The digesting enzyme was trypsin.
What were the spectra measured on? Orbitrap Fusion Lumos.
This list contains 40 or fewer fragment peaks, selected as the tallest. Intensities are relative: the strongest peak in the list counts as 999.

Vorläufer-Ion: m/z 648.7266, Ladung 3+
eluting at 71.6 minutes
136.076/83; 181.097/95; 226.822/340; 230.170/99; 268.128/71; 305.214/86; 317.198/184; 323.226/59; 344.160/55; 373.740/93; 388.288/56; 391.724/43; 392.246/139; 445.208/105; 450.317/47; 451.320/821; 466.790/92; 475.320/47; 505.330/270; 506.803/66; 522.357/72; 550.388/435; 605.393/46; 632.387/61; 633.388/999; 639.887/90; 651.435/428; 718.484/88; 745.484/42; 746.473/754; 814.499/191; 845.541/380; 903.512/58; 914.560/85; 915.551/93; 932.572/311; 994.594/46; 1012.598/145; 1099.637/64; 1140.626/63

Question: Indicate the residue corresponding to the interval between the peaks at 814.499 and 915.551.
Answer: With a residue mass of 101.048, threonine (T) matches the gap of 101.052.

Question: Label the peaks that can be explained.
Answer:
451.320  y1
550.388  y2
651.435  y3
814.499  y4
915.551  y5
1012.598  y6
506.803  y6^2
1099.637  y7
392.246  b1
505.330  b2
633.388  b3
746.473  b4
845.541  b5
932.572  b6
994.594  y6-H2O
914.560  b6-H2O
605.393  a3
136.076  Y immonium
305.214  whole tag

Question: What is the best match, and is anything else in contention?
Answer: [TMTpro]-SIQIVSPTYTVK[TMTpro]
Confidence in the match: high
Also possible: none

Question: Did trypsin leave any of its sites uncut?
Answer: No site was missed.

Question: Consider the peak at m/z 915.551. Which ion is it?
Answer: The signal at m/z 915.551 is annotated y5: the last 5 residues (TYTVK), charge 1+.

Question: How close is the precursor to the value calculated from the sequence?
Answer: Calc. m/z 648.7269, error -0.5 ppm.

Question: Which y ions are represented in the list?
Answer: y1, y2, y3, y4, y5, y6 and y7.